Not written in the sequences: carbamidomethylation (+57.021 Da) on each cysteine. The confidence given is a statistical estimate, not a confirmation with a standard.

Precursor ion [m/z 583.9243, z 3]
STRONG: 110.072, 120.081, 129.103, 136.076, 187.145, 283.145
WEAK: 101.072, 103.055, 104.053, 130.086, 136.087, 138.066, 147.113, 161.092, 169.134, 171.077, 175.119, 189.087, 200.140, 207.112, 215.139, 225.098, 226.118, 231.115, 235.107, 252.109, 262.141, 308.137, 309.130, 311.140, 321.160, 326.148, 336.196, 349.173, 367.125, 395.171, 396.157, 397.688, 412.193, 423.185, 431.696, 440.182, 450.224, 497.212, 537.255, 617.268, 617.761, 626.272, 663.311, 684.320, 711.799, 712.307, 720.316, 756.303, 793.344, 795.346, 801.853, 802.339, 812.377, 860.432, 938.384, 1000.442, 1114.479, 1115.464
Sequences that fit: {"FYTSHNGMQFSTSDK": 0.99}
Error: +2.6 ppm
Order taken from the database: G7-M8
Fragment annotation: 101.072 imm(Q), 104.053 imm(M), 110.072 imm(H), 120.081 imm(F), 129.103 y1-H2O+, 130.086 y1-NH3+, 136.076 imm(Y), 147.113 y1+, 161.092 int. TS-CO, 171.077 int. TS-H2O, 189.087 int. TS, 207.112 int. FS-CO, 225.098 int. SH, 235.107 int. FS, 252.109 int. HN, 262.141 y2+, 283.145 a2+, 308.137 int. TSH-H2O, 309.130 int. HNG, 311.140 b2+, 326.148 int. TSH, 349.173 y3+, 395.171 b7-H2O++, 397.688 y7-H2O++, 412.193 b3+, 450.224 y4+, 537.255 y5+, 617.268 y11-H2O++, 617.761 y11-NH3++, 626.272 y11++, 684.320 y6+, 711.799 y13-NH3++, 712.307 y13-NH3++ isotope, 720.316 y13++, 793.344 y14-NH3++, 795.346 y7-NH3+, 801.853 y14++, 802.339 b14++, 812.377 y7+, 938.384 b8+, 1000.442 y9+, 1114.479 y10+

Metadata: The sample derives from Salmo salar. Recorded for this sample: material: blood serum. Protein digestion was performed with trypsin. Instrument: Q Exactive, HCD.